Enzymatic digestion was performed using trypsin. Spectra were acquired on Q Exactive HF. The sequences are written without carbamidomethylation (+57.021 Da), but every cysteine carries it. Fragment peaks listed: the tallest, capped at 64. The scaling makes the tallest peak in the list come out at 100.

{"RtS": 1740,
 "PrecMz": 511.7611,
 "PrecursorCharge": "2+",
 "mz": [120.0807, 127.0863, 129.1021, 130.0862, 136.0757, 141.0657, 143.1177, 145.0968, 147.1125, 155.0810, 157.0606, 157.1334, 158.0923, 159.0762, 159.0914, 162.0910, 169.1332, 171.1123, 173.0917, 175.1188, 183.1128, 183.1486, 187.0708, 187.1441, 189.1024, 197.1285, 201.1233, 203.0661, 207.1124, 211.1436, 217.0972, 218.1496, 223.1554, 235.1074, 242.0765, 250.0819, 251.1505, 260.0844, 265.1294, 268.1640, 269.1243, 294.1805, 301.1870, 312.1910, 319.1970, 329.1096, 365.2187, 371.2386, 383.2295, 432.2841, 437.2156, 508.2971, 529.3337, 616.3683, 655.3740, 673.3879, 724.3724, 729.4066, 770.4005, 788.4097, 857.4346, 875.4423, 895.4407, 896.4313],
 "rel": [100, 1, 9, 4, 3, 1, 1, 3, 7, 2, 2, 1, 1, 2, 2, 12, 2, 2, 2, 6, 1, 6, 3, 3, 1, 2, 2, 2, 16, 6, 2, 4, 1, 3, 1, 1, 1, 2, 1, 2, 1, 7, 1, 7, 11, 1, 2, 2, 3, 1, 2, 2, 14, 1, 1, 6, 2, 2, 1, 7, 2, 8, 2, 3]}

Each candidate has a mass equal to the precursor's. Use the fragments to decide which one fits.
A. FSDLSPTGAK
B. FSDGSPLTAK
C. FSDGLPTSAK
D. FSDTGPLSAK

It is B, FSDGSPLTAK.

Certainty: 99%
Ion assignments: y1 at 147.1125; y2 at 218.1496; y3 at 319.1970; y4 at 432.2841; y5 at 529.3337; y6 at 616.3683; y7 at 673.3879; y8 at 788.4097; y9 at 875.4423; b2 at 235.1074; y1-18 at 129.1021; y1-17 at 130.0862; y2-17 at 201.1233; y3-18 at 301.1870; y7-18 at 655.3740; y8-18 at 770.4005; y9-18 at 857.4346; b2-18 at 217.0972; a2 at 207.1124; TA-28 internal at 145.0968; TA-18 internal at 155.0810; TA internal at 173.0917; PL-28 internal at 183.1486; SD internal at 203.0661; PL internal at 211.1436; PLT-18 internal at 294.1805; PLT internal at 312.1910; PLTA internal at 383.2295; imm. F at 120.0807